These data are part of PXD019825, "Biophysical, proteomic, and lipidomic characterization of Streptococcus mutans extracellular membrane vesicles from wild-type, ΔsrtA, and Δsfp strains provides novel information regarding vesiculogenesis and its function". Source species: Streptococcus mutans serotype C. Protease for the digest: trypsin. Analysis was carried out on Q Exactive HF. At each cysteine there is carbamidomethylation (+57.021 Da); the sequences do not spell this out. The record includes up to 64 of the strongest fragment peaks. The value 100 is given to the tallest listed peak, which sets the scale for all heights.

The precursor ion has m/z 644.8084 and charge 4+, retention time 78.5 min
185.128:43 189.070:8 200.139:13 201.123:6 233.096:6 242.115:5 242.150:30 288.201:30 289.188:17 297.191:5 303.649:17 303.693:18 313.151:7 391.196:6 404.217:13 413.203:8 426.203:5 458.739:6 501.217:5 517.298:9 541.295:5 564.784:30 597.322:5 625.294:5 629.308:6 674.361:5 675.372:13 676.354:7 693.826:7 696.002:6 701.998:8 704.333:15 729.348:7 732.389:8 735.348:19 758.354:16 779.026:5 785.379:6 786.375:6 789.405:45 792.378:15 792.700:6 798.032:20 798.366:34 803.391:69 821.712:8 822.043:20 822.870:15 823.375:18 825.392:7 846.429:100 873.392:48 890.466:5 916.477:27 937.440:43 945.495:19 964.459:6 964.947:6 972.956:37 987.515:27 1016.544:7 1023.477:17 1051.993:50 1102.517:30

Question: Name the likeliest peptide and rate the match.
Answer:
#1 LAGMTGTAKTEEEEFREIYNMR [almost certain, 99%]

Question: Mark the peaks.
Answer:
185.128: b(2)
189.070: internal-GM
200.139: internal-AK
233.096: internal-MT
242.150: b(3)
413.203: y(6)²⁺
564.784: y(8)²⁺
625.294: y(14)³⁺
629.308: y(9)²⁺
693.826: y(10)²⁺
735.348: y(18)³⁺
758.354: y(11)²⁺
779.026: y(19)³⁺
798.032: y(20)³⁺
798.366: b(15)²⁺
821.712: y(21)³⁺
822.043: y(21)³⁺ isotope
822.870: y(12)²⁺
823.375: y(12)²⁺ isotope
825.392: y(6)
873.392: y(13)²⁺
937.440: y(14)²⁺
964.459: y(7)-NH3
972.956: y(15)²⁺
1023.477: y(16)²⁺
1051.993: y(17)²⁺
1102.517: y(18)²⁺
Likely co-fragmented peptide: DFKPDTVIAVGGGSALDAAK [z=3] - y(3) 289.188, b(3) 391.196, y(4) 404.217, y(5) 517.298, y(8) 732.389, y(9) 789.405, b(7) 803.391, y(10) 846.429, b(8) 916.477, y(11) 945.495, b(9) 987.515